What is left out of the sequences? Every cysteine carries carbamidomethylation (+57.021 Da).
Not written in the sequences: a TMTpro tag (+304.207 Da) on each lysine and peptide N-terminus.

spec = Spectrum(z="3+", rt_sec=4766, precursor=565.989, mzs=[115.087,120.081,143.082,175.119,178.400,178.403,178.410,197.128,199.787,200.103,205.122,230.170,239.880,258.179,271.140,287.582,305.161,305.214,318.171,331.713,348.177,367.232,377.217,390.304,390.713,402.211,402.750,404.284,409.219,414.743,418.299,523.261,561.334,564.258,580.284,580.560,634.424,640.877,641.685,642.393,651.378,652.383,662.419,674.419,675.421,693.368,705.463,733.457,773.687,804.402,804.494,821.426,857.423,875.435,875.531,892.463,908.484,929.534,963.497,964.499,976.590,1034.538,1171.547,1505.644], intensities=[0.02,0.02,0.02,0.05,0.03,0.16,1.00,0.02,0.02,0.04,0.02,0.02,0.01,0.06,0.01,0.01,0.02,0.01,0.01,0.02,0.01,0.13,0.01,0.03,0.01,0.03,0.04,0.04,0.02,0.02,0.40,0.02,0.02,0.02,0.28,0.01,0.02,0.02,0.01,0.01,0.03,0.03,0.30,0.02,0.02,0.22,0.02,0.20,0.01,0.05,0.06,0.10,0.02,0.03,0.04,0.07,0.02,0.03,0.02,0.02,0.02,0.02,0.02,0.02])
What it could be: {"LPFAAAQIGNSFR": "99%"}
PTMs: only the fixed ones | Molecular formula: C72[13C]7H123N19[15N]2O20 | Bond coverage: 10 of 12 | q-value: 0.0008 | Protein: Glycine--tRNA ligase (GARS1, P41250) | Neutral mass: 1694.945 Da
Ion assignments: internal-AA-CO at 115.087, imm(F) at 120.081, internal-AA at 143.082, y1 at 175.119, internal-AQ at 200.103, internal-AAQ at 271.140, y2-NH3 at 305.161, whole tag at 305.214, a1 at 390.304, y7-H2O(2+) at 402.211, y3 at 409.219, b1 at 418.299, y4 at 523.261, y5 at 580.284, a3 at 634.424, b3 at 662.419, y6 at 693.368, a4 at 705.463, b4 at 733.457, y7-NH3 at 804.402, b5 at 804.494, y7 at 821.426, y8-NH3 at 875.435, b6 at 875.531, y8 at 892.463, y9 at 963.497, y9 isotope at 964.499, y10 at 1034.538

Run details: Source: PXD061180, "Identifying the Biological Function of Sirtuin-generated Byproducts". Origin (species): Homo sapiens. Recorded for this sample: strain: HCT116; material: cell lysate; extract: soluble fraction after 48-58 °C heat gradient; multiplexed treatments: water control, O-acetyl-ADP-ribose, ADP-ribose, nicotinamide, NAD, AMP (1 mM each). Protein cleavage by trypsin. Instrument and fragmentation method: Orbitrap Fusion Lumos, HCD.